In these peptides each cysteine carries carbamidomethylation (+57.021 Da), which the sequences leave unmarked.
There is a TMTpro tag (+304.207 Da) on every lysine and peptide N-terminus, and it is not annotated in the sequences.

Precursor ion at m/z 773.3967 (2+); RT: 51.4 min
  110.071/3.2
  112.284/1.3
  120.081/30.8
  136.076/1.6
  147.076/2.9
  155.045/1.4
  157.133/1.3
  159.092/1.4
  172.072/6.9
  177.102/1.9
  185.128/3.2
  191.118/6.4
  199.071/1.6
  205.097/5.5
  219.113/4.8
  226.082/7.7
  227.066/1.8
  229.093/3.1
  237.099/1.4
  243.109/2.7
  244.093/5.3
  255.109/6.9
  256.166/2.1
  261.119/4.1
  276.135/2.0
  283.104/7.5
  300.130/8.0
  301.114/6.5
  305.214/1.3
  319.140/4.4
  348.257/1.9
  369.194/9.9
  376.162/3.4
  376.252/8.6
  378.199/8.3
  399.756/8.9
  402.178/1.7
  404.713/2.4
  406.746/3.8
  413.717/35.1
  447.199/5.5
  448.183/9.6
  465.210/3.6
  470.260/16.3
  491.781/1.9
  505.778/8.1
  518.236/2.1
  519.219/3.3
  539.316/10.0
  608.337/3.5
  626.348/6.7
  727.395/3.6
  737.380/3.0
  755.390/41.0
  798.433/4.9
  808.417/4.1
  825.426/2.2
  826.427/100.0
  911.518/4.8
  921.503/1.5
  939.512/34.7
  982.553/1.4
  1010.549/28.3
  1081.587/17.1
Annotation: 826.427 b5, 755.390 b4, 939.512 b6, 120.081 imm. F, 1010.549 b7, 1081.587 b8, 539.316 b2, 448.183 y5-17, 376.252 b1, 300.130 y4-18, 172.072 internal-GN, 626.348 b3, 301.114 y4-17, 191.118 internal-AF-28, 205.097 internal-FG, 244.093 y3-17, 798.433 a5, 219.113 internal-AF, 911.518 a6, 319.140 internal-FGN, 808.417 b5-18, 261.119 y3, 727.395 a4, 465.210 y5, 608.337 b3-18, 376.162 internal-FGNG, 519.219 y6-17, 185.128 internal-AL, 229.093 internal-GNG, 737.380 b4-18, 147.076 y2, 243.109 y3-18, 256.166 internal-ALA, 276.135 internal-AFG, 177.102 internal-FG-28, 348.257 a1, 136.076 imm. Y, 921.503 b6-18, 982.553 a7, 157.133 internal-AL-28, 305.214 intact tag
Ranked matches:
1. AYSEALAAFGNGA (prob. 99%)
Chemical formula: C63[13C]7H105N15[15N]2O22
Calculated mass: 1544.7796 Da
Precursor mass error: -0.5 ppm
Backbone bonds with an ion: 10 of 12
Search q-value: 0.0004

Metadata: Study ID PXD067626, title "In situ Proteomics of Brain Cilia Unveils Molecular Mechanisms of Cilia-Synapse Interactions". Organism: Mus musculus. Proximity biotinylation with an Arl13b-TurboID knock-in mouse was used to map the proteome of primary cilia in brain and compare it with kidney cilia. Streptavidin-enriched biotinylated proteins from TurboID and control tissues were quantified by multiplexed TMTpro proteomics after high-pH fractionation. enzyme=trypsin. MS2 fragmentation method: HCD.